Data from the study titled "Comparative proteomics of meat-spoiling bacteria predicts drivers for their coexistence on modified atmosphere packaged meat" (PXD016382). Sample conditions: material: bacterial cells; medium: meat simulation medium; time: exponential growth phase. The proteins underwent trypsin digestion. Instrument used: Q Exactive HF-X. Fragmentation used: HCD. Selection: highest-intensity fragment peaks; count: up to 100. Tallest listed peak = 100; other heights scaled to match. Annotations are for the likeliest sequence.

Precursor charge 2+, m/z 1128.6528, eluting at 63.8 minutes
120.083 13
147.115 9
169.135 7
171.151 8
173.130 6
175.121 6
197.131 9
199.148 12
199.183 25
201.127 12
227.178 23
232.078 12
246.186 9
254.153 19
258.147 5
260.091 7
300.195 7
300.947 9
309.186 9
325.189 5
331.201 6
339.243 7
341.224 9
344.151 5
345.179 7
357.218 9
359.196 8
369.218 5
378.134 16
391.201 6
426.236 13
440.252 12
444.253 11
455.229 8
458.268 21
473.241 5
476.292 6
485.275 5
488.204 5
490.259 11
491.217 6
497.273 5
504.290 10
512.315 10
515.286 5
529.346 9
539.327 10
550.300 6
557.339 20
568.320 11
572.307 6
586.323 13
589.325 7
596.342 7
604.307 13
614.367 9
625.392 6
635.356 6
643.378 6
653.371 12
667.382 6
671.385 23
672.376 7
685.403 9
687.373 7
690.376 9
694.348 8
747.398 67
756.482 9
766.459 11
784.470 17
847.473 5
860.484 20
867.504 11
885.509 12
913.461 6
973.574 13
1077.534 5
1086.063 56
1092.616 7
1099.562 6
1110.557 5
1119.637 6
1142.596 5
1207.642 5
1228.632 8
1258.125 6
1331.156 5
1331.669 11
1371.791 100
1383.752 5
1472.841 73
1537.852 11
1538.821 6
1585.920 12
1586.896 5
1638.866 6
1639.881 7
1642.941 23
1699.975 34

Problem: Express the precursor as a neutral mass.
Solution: By the relation M = (m/z − 1.00728) × 2, M is 2255.291 Da.

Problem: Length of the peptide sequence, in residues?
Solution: 23 residues long.

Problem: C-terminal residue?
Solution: Lysine (K)

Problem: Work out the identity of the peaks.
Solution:
| m/z | ion |
|---|---|
| 147.12 | y1 +K |
| 246.19 | y2 +V |
| 490.26 | y4 +DE |
| 589.33 | y5 +V |
| 690.38 | y6 +T |
| 747.40 | y7 +G |
| 860.48 | y8 +I |
| 973.57 | y9 +L |
| 1371.79 | y13 |
| 1472.84 | y14 +T |
| 1585.92 | y15 +I |
| 1642.94 | y16 +G |
| 1699.98 | y17 +G |
| 199.15 | b2 +VV |
| 300.20 | b3 +T |
| 444.25 | b5 +SG |
| 557.34 | b6 +L |
| 614.37 | b7 +G |
| 671.39 | b8 +G |
| 784.47 | b9 +I |
| 885.51 | b10 +T |
| 357.22 | y3-H2O |
| 572.31 | y5-NH3 |
| 672.38 | y6-H2O |
| 369.22 | b4-H2O |
| 426.24 | b5-H2O |
| 539.33 | b6-H2O |
| 596.34 | b7-H2O |
| 653.37 | b8-H2O |
| 766.46 | b9-H2O |
| 867.50 | b10-H2O |
| 171.15 | a2 |
| 529.35 | a6 |
| 1119.64 | precursor-H2O++ |
| 173.13 | VT-CO internal |
| 199.18 | LL-CO internal |
| 201.13 | VT internal |
| 227.18 | LL internal |
| 258.15 | SGL internal |
| 341.22 | LGGI internal |
| 344.15 | VDE internal |
| 359.20 | TSGL internal |
| 512.32 | PSTLL internal |

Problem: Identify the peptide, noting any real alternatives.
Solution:
#1 VVTSGLGGITPSTLLIGTVDEVK	99%

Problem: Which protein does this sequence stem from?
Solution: Cell shape-determining protein MreC (mreC, A0AAW8RB56, Carnobacterium divergens), residues 226 to 248.